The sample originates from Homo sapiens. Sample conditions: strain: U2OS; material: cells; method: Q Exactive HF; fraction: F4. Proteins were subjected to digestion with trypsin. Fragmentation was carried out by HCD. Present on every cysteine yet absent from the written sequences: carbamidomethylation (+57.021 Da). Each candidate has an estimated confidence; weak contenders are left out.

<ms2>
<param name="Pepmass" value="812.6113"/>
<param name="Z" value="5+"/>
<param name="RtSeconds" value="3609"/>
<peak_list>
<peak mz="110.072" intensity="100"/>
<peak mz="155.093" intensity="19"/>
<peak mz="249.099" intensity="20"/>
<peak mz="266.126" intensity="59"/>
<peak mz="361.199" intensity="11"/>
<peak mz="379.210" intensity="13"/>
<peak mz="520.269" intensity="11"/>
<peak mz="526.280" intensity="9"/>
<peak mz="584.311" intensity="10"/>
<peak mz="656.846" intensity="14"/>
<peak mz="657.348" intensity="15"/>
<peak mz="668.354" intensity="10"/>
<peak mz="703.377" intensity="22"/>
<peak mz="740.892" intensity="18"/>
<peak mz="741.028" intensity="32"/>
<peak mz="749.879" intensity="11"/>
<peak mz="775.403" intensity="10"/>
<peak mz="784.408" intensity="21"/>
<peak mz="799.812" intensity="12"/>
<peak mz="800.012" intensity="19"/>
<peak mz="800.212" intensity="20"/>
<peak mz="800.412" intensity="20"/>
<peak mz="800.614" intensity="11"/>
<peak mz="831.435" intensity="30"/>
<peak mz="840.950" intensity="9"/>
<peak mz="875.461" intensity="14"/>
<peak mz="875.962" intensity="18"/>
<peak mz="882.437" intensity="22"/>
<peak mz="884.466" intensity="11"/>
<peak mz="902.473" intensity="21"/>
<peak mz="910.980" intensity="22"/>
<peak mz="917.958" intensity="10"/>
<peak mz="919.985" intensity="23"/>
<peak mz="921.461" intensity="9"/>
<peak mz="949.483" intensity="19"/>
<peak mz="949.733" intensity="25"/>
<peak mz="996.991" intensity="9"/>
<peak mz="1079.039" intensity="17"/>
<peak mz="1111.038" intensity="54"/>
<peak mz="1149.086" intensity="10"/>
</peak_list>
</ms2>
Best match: HQLFAAPYRDLPASLSAPMSAAHQLQAM[+15.9949]HAQSAELQR (prob. 99%)
Chemical formula: C176H276N54O53S2 | Mass error: +4.9 ppm | Intensity explained: 87% | Source protein: Atrophin-1 (ATN1, P54259) | Protein's organism: Homo sapiens | Neutral mass: 4058.020 Da | Order not fixed by the main ion series: H1-Q2, P7-L11, P12-A13, P18-M19, S20-A21, H23-Q24, L25-M28, S32-R37
Peak identities: 703.38 -> y6, 831.44 -> y7 +Q, 902.47 -> y8 +A, 520.27 -> y9²⁺ +H, 749.88 -> y13²⁺, 882.44 -> y15²⁺ +HQ, 917.96 -> y16²⁺ +A, 996.99 -> y18²⁺ +SA, 1111.04 -> y20²⁺ +PM, 741.03 -> y20³⁺, 266.13 -> b2 +HQ, 379.21 -> b3 +L, 526.28 -> b4 +F, 668.35 -> b6 +AA, 656.85 -> b11²⁺, 740.89 -> b13²⁺ +PA, 784.41 -> b14²⁺ +S, 840.95 -> b15²⁺ +L, 884.47 -> b16²⁺ +S, 919.99 -> b17²⁺ +A, 1079.04 -> y20-CH4SO²⁺, 249.10 -> b2-NH3, 361.20 -> b3-H2O, 775.40 -> b14-H2O²⁺, 875.46 -> b16-H2O²⁺, 910.98 -> b17-H2O²⁺, 799.81 -> parent-CH4SO⁵⁺, 110.07 -> imm(H), 657.35 -> b11²⁺ 13C, 800.01 -> parent-CH4SO⁵⁺ 13C, 800.21 -> parent-CH4SO⁵⁺ 13C2, 800.41 -> parent-CH4SO⁵⁺ 13C3, 875.96 -> b16-H2O²⁺ 13C